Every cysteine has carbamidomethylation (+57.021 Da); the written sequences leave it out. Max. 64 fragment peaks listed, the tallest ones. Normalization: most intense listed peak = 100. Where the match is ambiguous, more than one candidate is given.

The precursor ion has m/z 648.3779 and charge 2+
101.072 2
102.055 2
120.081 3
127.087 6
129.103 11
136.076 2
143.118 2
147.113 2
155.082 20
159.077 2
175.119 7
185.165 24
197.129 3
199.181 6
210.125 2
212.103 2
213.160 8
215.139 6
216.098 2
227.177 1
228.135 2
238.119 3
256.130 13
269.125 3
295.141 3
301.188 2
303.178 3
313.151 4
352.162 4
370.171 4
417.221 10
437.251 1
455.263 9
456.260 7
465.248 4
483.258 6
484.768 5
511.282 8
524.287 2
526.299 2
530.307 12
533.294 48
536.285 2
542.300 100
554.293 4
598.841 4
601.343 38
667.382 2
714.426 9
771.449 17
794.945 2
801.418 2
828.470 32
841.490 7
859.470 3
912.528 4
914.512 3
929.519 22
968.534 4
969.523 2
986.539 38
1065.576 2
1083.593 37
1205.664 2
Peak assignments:
- 175.119: y1
- 303.178: y2
- 417.221: y3
- 530.307: y4
- 601.343: y5
- 714.426: y6
- 771.449: y7
- 828.470: y8
- 929.519: y9
- 986.539: y10
- 1083.593: y11
- 542.300: y11++
- 598.841: y12++
- 213.160: b2
- 456.260: y9-H2O++
- 968.534: y10-H2O
- 484.768: y10-H2O++
- 1065.576: y11-H2O
- 533.294: y11-H2O++
- 185.165: a2
- 127.087: PG-CO internal
- 155.082: PG internal
- 159.077: GT internal
- 216.098: GTG internal
- 228.135: LN internal
- 238.119: PGT-H2O internal
- 256.130: PGT internal
- 313.151: PGTG internal
- 370.171: PGTGG internal
- 483.258: PGTGGI internal
- 101.072: imm. Q
Top hit: VLPGTGGIALNQR
Match confidence: 0.99
Formula: C56H98N18O17 | Matched intensity: 82% | Neutral mass: 1294.741 Da | Residues the ladder does not order: none

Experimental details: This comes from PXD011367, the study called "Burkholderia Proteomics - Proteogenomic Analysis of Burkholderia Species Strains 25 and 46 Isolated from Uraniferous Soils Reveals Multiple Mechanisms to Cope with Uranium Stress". Taxonomy: Burkholderia sp. H5.7(2011). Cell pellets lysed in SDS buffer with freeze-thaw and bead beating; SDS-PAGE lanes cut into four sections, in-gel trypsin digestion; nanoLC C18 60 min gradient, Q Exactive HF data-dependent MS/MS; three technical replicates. Experimental condition: strain: SRS-46; genome: SAMN08567954; material: cells; treatment: untreated (no uranium); dose: 0 µM uranium; time: 1 day; medium: 4 M medium with 0.04% yeast extract. The digestion used trypsin.